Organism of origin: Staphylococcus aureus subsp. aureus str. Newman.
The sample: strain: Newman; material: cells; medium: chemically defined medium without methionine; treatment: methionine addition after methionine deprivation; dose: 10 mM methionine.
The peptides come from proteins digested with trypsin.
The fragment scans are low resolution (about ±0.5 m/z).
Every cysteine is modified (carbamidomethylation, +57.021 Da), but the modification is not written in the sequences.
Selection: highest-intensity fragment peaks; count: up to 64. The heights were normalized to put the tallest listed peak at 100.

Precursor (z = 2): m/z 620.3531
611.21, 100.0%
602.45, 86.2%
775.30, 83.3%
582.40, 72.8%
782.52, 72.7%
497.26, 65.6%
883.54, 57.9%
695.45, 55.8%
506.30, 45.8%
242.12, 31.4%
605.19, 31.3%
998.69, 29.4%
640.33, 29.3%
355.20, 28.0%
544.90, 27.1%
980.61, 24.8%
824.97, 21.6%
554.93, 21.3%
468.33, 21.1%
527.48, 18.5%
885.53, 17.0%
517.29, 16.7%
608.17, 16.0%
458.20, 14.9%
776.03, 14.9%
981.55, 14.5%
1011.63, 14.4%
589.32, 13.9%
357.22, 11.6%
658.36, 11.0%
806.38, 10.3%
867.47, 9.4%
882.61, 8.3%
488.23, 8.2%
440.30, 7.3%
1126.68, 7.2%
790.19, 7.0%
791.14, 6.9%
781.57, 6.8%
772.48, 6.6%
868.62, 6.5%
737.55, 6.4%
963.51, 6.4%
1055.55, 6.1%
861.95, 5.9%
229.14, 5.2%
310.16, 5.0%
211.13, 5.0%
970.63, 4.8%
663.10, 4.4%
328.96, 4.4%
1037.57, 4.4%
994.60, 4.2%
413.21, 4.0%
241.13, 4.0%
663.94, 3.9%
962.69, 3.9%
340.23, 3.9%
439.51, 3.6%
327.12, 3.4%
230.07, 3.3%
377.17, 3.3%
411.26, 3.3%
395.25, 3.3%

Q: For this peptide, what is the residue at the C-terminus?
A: Arginine (R)

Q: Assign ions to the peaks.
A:
- 242.12: y2
- 355.20: y3
- 468.33: y4
- 582.40: y5
- 695.45: y6
- 782.52: y7
- 883.54: y8
- 1011.63: y9
- 506.30: y9++
- 1126.68: y10
- 229.14: b2
- 357.22: b3
- 458.20: b4
- 658.36: b6
- 772.48: b7
- 885.53: b8
- 998.69: b9
- 1055.55: b10
- 994.60: y9-NH3
- 554.93: y10-H2O++
- 211.13: b2-H2O
- 340.23: b3-NH3
- 440.30: b4-H2O
- 640.33: b6-H2O
- 867.47: b8-H2O
- 980.61: b9-H2O
- 1037.57: b10-H2O
- 517.29: a5
- 970.63: a9
- 611.21: prec-H2O++
- 868.62: b8-H2O M+1

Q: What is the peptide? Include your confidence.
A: IDQTSINLIGR(+10) (prob. 99%)